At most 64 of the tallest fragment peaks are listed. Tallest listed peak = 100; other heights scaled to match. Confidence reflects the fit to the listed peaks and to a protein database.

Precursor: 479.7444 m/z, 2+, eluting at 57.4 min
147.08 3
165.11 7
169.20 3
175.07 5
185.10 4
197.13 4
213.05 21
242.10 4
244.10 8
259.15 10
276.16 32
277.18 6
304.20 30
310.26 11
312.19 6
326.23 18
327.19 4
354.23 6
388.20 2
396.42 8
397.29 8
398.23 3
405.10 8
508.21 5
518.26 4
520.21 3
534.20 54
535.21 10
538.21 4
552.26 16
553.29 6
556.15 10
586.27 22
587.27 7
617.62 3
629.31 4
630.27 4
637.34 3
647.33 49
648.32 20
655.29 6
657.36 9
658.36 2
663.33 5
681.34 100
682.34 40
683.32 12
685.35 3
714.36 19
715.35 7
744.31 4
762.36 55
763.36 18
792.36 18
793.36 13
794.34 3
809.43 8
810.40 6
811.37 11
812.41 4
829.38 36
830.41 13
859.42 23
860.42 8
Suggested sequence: VPDLTEER
Match probability: 99%
Mods: none; Formula: C40H67N11O16; Calculated mass: 957.4767 Da; Matched intensity: 36%; Bond coverage: 6 of 7; Protein match: Ribosome-recycling factor (frr, P61302); Location: 103-110; Residues whose order the peaks leave open: T5-E6
Marked peaks: 169.20 is a(2), 175.07 is y(1), 197.13 is b(2), 304.20 is y(2), 312.19 is b(3), 508.21 is b(5)-H2O, 534.20 is y(4), 535.21 is y(4) iso1, 629.31 is y(5)-H2O, 630.27 is y(5)-NH3, 637.34 is b(6)-H2O, 647.33 is y(5), 648.32 is y(5) iso1, 655.29 is b(6), 744.31 is y(6)-H2O, 762.36 is y(6), 763.36 is y(6) iso1, 859.42 is y(7), 860.42 is y(7) iso1

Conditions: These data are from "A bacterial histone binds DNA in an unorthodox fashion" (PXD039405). Sample details: organism: Bdellovibrio bacteriovorus; material: cells; extract: sucrose gradient top fraction (soluble cytosolic proteins); method: LTQ Orbitrap Velos, CID, 120 min stepped gradient. Protease: trypsin. Ions fragmented via CID. Expect fragment mass errors of up to 0.5 m/z.